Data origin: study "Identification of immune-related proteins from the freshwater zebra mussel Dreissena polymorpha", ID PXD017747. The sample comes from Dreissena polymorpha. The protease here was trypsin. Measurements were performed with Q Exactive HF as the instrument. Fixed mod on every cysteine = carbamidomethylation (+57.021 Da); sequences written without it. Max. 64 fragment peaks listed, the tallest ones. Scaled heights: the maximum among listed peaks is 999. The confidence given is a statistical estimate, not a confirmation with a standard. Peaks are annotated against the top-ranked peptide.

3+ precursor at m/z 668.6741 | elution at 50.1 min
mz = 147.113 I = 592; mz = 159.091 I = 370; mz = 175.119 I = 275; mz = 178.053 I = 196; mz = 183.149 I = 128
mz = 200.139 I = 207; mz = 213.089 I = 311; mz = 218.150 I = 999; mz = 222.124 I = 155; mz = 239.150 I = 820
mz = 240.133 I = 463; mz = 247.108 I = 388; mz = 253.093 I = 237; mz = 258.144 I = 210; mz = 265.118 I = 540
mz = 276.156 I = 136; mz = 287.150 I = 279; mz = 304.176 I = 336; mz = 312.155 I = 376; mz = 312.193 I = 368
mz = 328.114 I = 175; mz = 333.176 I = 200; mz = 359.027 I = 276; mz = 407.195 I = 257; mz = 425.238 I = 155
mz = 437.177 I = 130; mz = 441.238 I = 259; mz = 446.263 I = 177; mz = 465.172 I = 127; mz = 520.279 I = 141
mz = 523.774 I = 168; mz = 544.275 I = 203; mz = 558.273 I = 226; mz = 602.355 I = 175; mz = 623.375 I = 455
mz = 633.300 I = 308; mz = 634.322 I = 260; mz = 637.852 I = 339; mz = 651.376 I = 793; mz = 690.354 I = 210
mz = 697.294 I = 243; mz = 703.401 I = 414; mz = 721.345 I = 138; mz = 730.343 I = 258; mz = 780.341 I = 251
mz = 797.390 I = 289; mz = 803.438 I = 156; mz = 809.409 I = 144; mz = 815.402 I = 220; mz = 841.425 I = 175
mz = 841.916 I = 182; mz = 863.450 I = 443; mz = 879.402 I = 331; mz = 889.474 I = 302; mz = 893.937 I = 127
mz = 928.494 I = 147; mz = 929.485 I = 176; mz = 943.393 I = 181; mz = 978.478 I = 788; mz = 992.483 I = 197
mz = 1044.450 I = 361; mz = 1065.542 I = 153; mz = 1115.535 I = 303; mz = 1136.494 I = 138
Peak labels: 147.113 -> y1, 218.150 -> y2, 333.176 -> y3, 446.263 -> y4, 602.355 -> y6, 703.401 -> y7, 889.474 -> y8, 304.176 -> b2, 441.238 -> b3, 651.376 -> b5, 863.450 -> b7, 978.478 -> b8, 1115.535 -> b9, 558.273 -> b9^2, 730.343 -> b12^2, 893.937 -> b15^2, 200.139 -> y2-H2O, 841.916 -> y15-H2O^2, 287.150 -> b2-NH3, 520.279 -> b4-H2O, 721.345 -> b12-H2O^2, 623.375 -> a5, 213.089 -> int(PD), 240.133 -> int(TGV-H2O), 253.093 -> int(DH), 258.144 -> int(TGV), 328.114 -> int(PDD), 465.172 -> int(PDDH), 159.091 -> immonium W
Candidate sequences:
* FRHPIPDDHWTGVLDAK (prob. 99%)
Formula: C92H134N26O25; Matched intensity: 52%; Taxon: Dreissena polymorpha; Observed mass: 2003.000 Da; Order taken from the database: F1-R2, P4-I5, P6-D7
Further peaks fit a co-eluting peptide: EYSCYNLMEK (2+, m/z 668.78): 276.156 -> y2, 407.195 -> y3, 634.322 -> y5, 797.390 -> y6, 1044.450 -> y8